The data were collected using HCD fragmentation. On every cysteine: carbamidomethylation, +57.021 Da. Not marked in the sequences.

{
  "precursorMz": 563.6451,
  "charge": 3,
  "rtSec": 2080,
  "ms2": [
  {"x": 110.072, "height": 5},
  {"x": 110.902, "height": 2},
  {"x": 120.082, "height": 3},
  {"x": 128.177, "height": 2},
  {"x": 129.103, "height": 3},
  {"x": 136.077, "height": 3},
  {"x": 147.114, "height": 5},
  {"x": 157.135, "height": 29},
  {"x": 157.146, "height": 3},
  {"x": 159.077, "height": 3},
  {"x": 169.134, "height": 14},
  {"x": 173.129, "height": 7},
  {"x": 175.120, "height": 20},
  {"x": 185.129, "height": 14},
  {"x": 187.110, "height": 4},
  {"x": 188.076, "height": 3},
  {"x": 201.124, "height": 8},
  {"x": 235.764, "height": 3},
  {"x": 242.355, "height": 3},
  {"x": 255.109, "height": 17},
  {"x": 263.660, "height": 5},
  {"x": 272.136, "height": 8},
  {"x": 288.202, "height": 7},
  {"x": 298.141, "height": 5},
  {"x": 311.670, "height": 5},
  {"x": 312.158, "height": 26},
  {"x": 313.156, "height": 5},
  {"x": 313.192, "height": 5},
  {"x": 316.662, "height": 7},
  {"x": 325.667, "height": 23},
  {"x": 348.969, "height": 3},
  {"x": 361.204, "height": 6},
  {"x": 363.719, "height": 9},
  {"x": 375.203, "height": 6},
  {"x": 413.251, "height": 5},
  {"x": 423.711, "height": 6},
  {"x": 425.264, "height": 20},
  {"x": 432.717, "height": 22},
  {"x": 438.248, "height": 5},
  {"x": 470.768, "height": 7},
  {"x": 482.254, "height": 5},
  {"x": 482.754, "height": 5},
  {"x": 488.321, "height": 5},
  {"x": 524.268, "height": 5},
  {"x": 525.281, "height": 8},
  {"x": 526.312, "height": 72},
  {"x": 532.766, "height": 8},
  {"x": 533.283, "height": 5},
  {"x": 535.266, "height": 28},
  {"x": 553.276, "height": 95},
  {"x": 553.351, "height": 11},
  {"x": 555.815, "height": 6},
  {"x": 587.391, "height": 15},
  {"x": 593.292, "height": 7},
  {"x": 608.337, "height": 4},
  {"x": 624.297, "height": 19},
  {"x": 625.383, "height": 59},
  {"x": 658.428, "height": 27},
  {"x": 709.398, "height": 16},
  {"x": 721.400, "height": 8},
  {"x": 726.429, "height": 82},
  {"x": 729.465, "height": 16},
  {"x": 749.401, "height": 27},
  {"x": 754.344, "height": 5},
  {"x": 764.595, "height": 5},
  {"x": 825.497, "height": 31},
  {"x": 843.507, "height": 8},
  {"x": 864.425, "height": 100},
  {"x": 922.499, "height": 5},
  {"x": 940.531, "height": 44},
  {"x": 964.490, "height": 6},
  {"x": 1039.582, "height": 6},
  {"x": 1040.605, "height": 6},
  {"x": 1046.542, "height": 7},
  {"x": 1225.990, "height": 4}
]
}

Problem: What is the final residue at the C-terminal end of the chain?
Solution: The residue is arginine (R).

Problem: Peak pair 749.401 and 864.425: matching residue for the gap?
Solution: The step is 115.024; asparagine (N) with deamidation has residue mass 115.027 and matches it.

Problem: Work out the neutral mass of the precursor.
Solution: 1687.913 Da, which is the difference m/z − 1.00728 multiplied by 3.

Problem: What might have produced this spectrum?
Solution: DRPPSPVN[Deamidated]VTVTHLR
How sure: secure, 99%

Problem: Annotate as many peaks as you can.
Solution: immonium H (110.072); int. VT-CO (173.129); y_1 (175.120); int. VT (201.124); b_2-NH3 (255.109); y_4^2 (263.660); b_2 (272.136); y_2 (288.202); int. PVN[Deamidated] (312.158); y_5^2 (313.192); b_6-H2O^2 (316.662); b_6^2 (325.667); y_6^2 (363.719); b_7^2 (375.203); y_7^2 (413.251); b_8-H2O^2 (423.711); y_3 (425.264); b_8^2 (432.717); int. RPPS (438.248); y_8^2 (470.768); b_9^2 (482.254); b_9^2 iso1 (482.754); b_10-NH3^2 (524.268); a_5 (525.281); y_4 (526.312); b_5-H2O (535.266); b_5 (553.276); int. PPSPVN[Deamidated] (593.292); y_5 (625.383); y_13^2 (709.398); a_7 (721.400); y_6 (726.429); b_7 (749.401); y_7 (825.497); b_8 (864.425); y_8 (940.531); b_10-H2O (1046.542)

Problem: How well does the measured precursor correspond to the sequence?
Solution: The theoretical m/z is 563.6408, which gives an error of +7.6 ppm.